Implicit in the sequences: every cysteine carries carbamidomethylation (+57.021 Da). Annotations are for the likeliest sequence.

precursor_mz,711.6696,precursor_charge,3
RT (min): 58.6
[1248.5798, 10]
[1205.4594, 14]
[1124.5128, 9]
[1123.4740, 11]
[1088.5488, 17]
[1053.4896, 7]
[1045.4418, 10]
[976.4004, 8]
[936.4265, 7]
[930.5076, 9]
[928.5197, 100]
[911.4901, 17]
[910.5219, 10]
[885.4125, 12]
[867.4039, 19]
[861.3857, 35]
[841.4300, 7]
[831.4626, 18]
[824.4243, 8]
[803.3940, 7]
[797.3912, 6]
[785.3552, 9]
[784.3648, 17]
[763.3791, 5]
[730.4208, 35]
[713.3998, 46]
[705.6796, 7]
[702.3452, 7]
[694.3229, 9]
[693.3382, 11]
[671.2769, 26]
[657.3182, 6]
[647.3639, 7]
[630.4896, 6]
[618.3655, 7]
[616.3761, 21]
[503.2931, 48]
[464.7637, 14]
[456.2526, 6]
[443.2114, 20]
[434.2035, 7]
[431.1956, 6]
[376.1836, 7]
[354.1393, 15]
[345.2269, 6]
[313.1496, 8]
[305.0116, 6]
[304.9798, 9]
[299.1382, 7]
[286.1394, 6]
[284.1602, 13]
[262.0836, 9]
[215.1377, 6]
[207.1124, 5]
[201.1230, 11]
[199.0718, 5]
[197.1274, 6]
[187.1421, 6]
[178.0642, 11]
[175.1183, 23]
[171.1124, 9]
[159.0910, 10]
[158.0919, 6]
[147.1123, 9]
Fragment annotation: 158.0919 (y1-NH3); 171.1124 (int LG); 175.1183 (y1); 187.1421 (int IT-CO); 197.1274 (int IT-H2O); 199.0718 (b2-H2O); 215.1377 (int IT); 262.0836 (int TC); 313.1496 (int PTN); 345.2269 (y3); 354.1393 (b3); 434.2035 (b8-H2O 2+); 443.2114 (b8 2+); 456.2526 (y9-NH3 2+); 464.7637 (y9 2+); 503.2931 (y5); 616.3761 (y6); 671.2769 (b6); 730.4208 (y7); 784.3648 (b7); 831.4626 (y8); 867.4039 (b8-H2O); 885.4125 (b8); 911.4901 (y9-NH3); 928.5197 (y9); 1045.4418 (b9); 1088.5488 (y10); 1248.5798 (y11)
Likeliest peptide: TDHLGM[Oxidation]ITCCPTNLGTGLR (confidence 99%)
Mods: oxidation on M6
Chemical formula: C86H145N27O30S3
Monoisotopic mass: 2131.9813 Da
Bond coverage: 12 of 18
Precursor neutral mass: 2131.987 Da

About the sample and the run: The peptides result from digestion with trypsin. Instrument = Q Exactive HF-X; fragmentation = HCD.